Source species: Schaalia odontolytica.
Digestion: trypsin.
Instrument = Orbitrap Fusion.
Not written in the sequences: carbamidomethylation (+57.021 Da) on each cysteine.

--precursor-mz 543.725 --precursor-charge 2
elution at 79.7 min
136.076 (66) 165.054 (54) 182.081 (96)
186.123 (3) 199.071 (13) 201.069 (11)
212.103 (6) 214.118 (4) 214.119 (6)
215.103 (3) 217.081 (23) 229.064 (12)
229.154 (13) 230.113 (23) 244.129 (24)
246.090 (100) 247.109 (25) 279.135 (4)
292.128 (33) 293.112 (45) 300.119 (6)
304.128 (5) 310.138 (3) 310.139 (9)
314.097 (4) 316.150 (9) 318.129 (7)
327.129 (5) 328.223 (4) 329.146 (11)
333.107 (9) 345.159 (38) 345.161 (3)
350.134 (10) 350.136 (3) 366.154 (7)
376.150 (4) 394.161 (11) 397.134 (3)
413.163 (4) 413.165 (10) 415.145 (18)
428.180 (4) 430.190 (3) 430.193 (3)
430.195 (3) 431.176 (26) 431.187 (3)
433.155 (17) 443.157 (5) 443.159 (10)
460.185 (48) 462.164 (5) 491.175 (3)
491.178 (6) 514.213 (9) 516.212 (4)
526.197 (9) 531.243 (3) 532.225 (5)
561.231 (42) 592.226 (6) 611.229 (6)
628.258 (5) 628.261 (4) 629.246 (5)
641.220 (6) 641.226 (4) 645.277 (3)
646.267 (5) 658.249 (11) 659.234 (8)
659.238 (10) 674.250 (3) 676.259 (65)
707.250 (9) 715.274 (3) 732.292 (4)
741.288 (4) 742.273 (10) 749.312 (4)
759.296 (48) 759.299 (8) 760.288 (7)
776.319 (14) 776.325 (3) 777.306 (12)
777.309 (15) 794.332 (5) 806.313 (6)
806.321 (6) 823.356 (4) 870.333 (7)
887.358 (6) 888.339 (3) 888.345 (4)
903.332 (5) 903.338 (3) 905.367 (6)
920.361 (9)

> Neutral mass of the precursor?
1085.435 Da, where the mass equals 2 times (m/z − 1.00728).

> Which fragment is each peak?
136.076 is immonium Y; 182.081 is y1; 186.123 is int. NV-CO; 199.071 is int. DT-H2O; 212.103 is int. TQ-H2O; 214.119 is int. NV; 215.103 is int. VD; 217.081 is int. DT; 229.064 is b2-NH3; 230.113 is int. TQ; 246.090 is b2; 292.128 is y2-H2O; 293.112 is y2-NH3; 300.119 is int. TDT-H2O; 310.139 is y2; 316.150 is int. VDT; 318.129 is int. TDT; 329.146 is int. NVD; 345.159 is b3; 394.161 is y3-NH3; 430.193 is int. NVDT; 431.176 is int. VDTD; 433.155 is int. DTDT; 443.159 is b4-NH3; 460.185 is b4; 561.231 is b5; 658.249 is b6-H2O; 659.234 is b6-NH3; 676.259 is b6; 749.312 is a7; 759.299 is b7-H2O; 760.288 is b7-NH3; 777.309 is b7; 887.358 is b8-H2O; 888.339 is b8-NH3; 905.367 is b8

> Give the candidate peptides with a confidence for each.
MNVDTDTQY - almost certain, 99%

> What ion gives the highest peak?
m/z 246.090 corresponds to b2, i.e. the first 2 residues (MN), charge 1+.

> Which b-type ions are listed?
b2, b3, b4, b5, b6, b7 and b8.

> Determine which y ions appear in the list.
y1 and y2.